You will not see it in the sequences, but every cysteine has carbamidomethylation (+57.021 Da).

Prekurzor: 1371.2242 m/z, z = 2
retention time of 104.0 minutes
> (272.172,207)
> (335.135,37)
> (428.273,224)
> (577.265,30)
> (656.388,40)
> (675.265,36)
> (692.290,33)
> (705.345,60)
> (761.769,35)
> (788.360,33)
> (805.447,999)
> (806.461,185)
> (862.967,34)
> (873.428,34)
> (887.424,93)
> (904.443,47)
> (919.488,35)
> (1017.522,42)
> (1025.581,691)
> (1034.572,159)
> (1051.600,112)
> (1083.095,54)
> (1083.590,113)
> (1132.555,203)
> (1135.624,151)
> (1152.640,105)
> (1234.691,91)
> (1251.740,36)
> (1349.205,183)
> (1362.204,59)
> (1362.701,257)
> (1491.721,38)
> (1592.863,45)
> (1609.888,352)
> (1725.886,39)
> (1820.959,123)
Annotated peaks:
| m/z | ion |
|---|---|
| 272.17 | y2 |
| 428.27 | y3 |
| 656.39 | y5 |
| 1051.60 | y9 |
| 1152.64 | y10 |
| 1609.89 | y14 |
| 805.45 | y14^2+ |
| 862.97 | y15^2+ |
| 1025.58 | y18^2+ |
| 1083.10 | y19^2+ |
| 335.14 | b3 |
| 577.27 | b5 |
| 692.29 | b6 |
| 904.44 | b8 |
| 1017.52 | b9 |
| 1132.56 | b10 |
| 1034.57 | y9-NH3 |
| 1135.62 | y10-NH3 |
| 1234.69 | y11-NH3 |
| 1592.86 | y14-NH3 |
| 1820.96 | y16-NH3 |
| 675.27 | b6-NH3 |
| 887.42 | b8-NH3 |
| 1362.20 | parent-H2O^2+ |
| 1362.70 | parent-NH3^2+ |
| 1083.59 | y19^2+ M+1 |
Ranked matches:
1. YGNIEDLVLDMQVVTPQGIVERPR (near certain)
PTMs: none
Chemical formula: C120H197N33O38S
Theoretical neutral mass: 2740.4218 Da
Error: +4.4 ppm
Bonds covered: 11 of 23
Source protein: Oxidase, FAD binding (MXAN_1676, Q1DBP5)
Species: Myxococcus xanthus
Precursor neutral mass: 2740.434 Da
Residues whose order the peaks leave open: Y1-N3, I4-E5, L7-V8, M11-V14, P16-I19, V20-E21, P23-R24

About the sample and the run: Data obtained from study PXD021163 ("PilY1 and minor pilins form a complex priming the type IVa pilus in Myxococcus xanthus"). The sample is from Myxococcus xanthus DK 1622. The digesting enzyme was trypsin. The experiment used Q Exactive as its mass spectrometer.